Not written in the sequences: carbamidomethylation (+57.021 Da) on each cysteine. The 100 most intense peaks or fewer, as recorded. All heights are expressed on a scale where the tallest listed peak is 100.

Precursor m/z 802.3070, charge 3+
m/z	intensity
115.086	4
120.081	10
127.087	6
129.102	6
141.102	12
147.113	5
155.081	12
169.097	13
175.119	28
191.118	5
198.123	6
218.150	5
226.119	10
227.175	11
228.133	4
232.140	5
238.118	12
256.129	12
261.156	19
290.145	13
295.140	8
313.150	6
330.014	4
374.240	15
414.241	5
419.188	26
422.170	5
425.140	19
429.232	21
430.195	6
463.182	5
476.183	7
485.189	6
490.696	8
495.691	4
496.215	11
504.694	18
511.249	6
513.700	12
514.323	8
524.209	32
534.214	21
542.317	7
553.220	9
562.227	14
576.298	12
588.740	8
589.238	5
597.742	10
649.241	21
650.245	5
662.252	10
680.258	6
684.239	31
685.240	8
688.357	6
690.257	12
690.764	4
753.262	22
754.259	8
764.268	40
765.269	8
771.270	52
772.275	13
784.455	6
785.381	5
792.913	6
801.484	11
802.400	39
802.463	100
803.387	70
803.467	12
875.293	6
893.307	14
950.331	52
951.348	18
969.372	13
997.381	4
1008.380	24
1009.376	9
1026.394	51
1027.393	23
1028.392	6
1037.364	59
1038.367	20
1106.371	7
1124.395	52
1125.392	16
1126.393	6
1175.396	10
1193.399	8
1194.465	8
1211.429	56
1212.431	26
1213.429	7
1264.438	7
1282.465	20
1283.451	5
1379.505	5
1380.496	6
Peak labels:
127.087,int. GP-CO
141.102,int. PA-CO
155.081,int. GP
169.097,int. PA
175.119,y(1)
226.119,int. GPA
238.118,int. PTG-H2O
256.129,int. PTG
290.145,y(2)
313.150,int. GPAS
419.188,y(3)
425.140,b(4)
430.195,int. PASSS
476.183,b(9)-H2O²⁺
485.189,b(9)²⁺
496.215,a(5)
504.694,b(10)-H2O²⁺
511.249,int. PTGPAS
513.700,b(10)²⁺
524.209,b(5)
534.214,y(4)
553.220,b(11)-H2O²⁺
562.227,b(11)²⁺
588.740,b(12)-H2O²⁺
589.238,b(12)-H2O²⁺ M+1
597.742,b(12)²⁺
649.241,y(5)
650.245,y(5) M+1
684.239,b(6)
685.240,b(6) M+1
690.257,y(13)²⁺
690.764,y(13)²⁺ M+1
753.262,b(7)-H2O
754.259,b(7)-H2O M+1
764.268,y(6)
765.269,y(6) M+1
771.270,b(7)
772.275,b(7) M+1
875.293,y(7)-H2O
893.307,y(7)
950.331,y(8)
969.372,b(9)
1008.380,b(10)-H2O
1009.376,b(10)-H2O M+1
1026.394,b(10)
1027.393,b(10) M+1
1028.392,b(10) M+2
1037.364,y(9)
1038.367,y(9) M+1
1124.395,y(10)
1125.392,y(10) M+1
1126.393,y(10) M+2
1211.429,y(11)
1212.431,y(11) M+1
1213.429,y(11) M+2
1282.465,y(12)
1379.505,y(13)
1380.496,y(13) M+1
Likeliest peptide: DGDHVCSPTGPASSSGEDDDEDR
Confidence in the match: 99%
PTMs: only the fixed ones; Monoisotopic mass: 2403.8993 Da; Matched intensity: 66%; Bonds covered: 18 of 22; Source protein: Phospholipase DDHD1 (DDHD1, Q8NEL9); Neutral mass: 2403.899 Da; Order taken from the database: D1-H4, P8-T9

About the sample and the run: Sample: Homo sapiens. The enzyme used for digestion was trypsin. Spectra were acquired by HCD fragmentation.